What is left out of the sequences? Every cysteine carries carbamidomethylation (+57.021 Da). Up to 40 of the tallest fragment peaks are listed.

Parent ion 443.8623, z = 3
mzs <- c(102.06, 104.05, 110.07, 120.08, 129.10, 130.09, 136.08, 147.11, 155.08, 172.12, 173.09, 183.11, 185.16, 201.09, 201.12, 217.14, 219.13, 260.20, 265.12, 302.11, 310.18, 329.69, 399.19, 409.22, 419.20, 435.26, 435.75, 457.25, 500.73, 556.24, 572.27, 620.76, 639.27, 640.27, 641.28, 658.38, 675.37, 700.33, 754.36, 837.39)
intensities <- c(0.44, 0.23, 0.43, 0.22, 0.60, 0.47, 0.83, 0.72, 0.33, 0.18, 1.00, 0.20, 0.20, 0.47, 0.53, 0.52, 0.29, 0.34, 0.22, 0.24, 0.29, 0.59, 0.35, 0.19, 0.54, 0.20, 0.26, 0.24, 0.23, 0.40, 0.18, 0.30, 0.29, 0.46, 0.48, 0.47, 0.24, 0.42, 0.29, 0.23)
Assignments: a2+ at 173.09; immonium Y at 136.08; y1+ at 147.11; y1-H2O+ at 129.10; y6++ at 419.20; b2+ at 201.09; y1-NH3+ at 130.09; immonium E at 102.06; immonium H at 110.07; y5+ at 700.33; y8-H2O++ at 556.24; y9-H2O++ at 620.76; y2+ at 310.18; y3+ at 457.25; y6+ at 837.39; y7++ at 500.73; immonium F at 120.08; y4+ at 572.27
Sequence: AEEYHQDFYK 99%
Mods: none | Molecular formula: C61H80N14O20 | Theoretical neutral mass: 1328.5673 Da | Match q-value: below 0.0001 | Protein match: Peptide methionine sulfoxide reductase MsrA (msrA, A0A3Q8CYM4) | Position in protein: 142-151 | Precursor neutral mass: 1328.565 Da | Stretches of unproven order: A1-E2

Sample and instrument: Sample conditions: organism: Liquorilactobacillus hordei; strain: TMW 1.1822; material: whole culture cells; treatment: none (single culture); time: 10 hour; medium: water kefir medium. Digestion of the proteins employed trypsin. Peptides were fragmented with HCD and the spectra were recorded on Q Exactive HF.